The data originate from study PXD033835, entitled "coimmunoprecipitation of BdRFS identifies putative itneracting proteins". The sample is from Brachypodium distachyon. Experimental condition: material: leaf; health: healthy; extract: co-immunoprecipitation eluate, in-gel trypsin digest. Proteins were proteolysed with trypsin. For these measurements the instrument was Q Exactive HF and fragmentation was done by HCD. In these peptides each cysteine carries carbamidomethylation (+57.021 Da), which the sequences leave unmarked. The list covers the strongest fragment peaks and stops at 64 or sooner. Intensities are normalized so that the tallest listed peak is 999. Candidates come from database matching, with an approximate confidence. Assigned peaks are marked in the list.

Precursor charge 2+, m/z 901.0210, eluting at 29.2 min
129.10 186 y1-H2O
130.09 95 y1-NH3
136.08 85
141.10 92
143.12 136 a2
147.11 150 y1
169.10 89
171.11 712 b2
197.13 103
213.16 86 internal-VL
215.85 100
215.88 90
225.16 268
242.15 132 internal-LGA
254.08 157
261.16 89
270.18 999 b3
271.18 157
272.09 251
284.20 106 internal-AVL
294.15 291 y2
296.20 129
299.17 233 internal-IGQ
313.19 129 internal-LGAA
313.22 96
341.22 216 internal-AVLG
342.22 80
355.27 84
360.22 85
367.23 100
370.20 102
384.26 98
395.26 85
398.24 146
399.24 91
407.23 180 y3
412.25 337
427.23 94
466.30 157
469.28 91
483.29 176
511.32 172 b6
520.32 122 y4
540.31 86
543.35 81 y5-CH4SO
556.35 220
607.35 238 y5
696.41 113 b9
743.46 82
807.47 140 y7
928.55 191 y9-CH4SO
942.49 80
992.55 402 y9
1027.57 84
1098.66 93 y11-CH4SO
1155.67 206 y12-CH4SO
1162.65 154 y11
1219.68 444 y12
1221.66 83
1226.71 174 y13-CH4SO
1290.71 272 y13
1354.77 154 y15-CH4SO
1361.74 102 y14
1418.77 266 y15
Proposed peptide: VAVLGAAGGIGQSLSLLM(+15.99)K
Certainty: firm
Molecular formula: C79H141N21O24S | Calculated monoisotopic mass: 1800.0179 Da | Precursor error: +5.3 ppm | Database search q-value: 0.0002 | Protein match: Malate dehydrogenase (LOC100841882, A0A0Q3GPP4) | Location: 50-68 | Residues whose order the peaks leave open: V1-A2, G11-Q12, S13-L14